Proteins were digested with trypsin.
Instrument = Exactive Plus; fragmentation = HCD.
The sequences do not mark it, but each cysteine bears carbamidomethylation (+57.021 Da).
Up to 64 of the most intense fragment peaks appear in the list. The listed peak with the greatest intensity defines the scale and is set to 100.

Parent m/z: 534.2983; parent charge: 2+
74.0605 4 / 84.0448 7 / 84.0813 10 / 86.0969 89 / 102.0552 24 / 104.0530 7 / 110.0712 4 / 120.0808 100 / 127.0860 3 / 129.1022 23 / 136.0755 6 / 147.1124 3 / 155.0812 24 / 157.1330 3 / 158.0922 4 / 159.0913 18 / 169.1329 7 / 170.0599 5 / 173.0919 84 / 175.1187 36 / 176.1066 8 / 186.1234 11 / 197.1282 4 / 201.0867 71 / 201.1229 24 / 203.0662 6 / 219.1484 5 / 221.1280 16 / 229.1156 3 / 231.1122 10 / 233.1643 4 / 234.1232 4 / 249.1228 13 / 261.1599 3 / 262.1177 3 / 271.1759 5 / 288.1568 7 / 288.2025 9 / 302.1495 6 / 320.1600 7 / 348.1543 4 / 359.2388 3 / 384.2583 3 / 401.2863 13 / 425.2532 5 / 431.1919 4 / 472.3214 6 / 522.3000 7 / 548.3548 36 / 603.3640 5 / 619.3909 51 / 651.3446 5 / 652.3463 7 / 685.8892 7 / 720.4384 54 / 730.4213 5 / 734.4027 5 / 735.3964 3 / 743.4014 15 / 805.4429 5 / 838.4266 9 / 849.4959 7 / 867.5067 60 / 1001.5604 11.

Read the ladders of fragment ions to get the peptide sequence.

The precursor is at m/z 534.2983, its charge is 2+, and its neutral mass is 1066.582 Da.

The y-ion series, read from the C-terminus, with a start of 19.018 (water plus a proton):
y1 175.1187: +156.1009 = R
y2 288.2025: +113.0838 = L/I
y3 401.2863: +113.0838 = L/I
y4 548.3548: +147.0685 = F
y5 619.3909: +71.0361 = A
y6 720.4384: +101.0475 = T
y7 867.5067: +147.0683 = F
MH+ - last y ion: 200.08 = a gap that could be A + E

For the b series, read from the N-terminus and start from a proton (1.007):
b2 201.0867: +200.0794 = a gap that could be A + E
b3 348.1543: +147.0676 = F

These steps get as far as <200.0794>FTAFLLR, leaving the gaps open. L is written for L/I.

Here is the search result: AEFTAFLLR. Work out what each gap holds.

200.0794: AE, 200.080 by calculation
The peptide's calculated mass is 1066.581 Da.

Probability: 0.99
Matched peaks:
74.0605: imm(T)
84.0448: imm(E-H2O)
86.0969: imm(L/I)
102.0552: imm(E)
120.0808: imm(F)
158.0922: y1-NH3
173.0919: a2
175.1187: y1
201.0867: b2
221.1280: internal FT-CO
231.1122: internal FT-H2O
233.1643: internal FL-CO
249.1228: internal FT
261.1599: internal FL
271.1759: y2-NH3
288.2025: y2
320.1600: a3
348.1543: b3
384.2583: y3-NH3
401.2863: y3
425.2532: y7-H2O 2+
431.1919: b4-H2O
548.3548: y4
619.3909: y5
720.4384: y6
849.4959: y7-H2O
867.5067: y7